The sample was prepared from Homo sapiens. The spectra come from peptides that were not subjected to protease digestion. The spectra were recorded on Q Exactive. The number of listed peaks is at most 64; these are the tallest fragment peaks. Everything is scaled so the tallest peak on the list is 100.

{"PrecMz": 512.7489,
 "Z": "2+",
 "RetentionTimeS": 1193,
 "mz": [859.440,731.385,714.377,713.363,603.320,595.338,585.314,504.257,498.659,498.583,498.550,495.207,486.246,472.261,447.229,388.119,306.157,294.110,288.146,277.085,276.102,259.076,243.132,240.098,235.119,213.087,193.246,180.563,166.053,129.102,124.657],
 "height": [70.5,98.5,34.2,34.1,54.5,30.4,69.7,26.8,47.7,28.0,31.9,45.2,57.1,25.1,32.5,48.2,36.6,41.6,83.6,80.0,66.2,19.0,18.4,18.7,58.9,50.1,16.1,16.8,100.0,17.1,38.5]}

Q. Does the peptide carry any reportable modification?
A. Yes, the peptide carries oxidation on M9.

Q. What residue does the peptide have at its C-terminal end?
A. M, methionine.

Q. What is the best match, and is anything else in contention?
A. HPAPTVQQM(+15.99)
ID confidence: confident, 99%

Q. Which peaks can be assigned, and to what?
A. 166.053 [y1]; 235.119 [b2]; 276.102 [y2-H2O]; 277.085 [y2-NH3]; 288.146 [b3-H2O]; 294.110 [y2]; 306.157 [b3]; 486.246 [b5-H2O]; 504.257 [b5]; 585.314 [b6-H2O]; 603.320 [b6]; 713.363 [b7-H2O]; 731.385 [b7]; 859.440 [b8]

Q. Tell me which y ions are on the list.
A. y1 and y2.

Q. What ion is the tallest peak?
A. The peak at m/z 166.053 belongs to y1, i.e. the last residue (M), charge 1+.

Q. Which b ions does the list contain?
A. b2, b3, b5, b6, b7 and b8.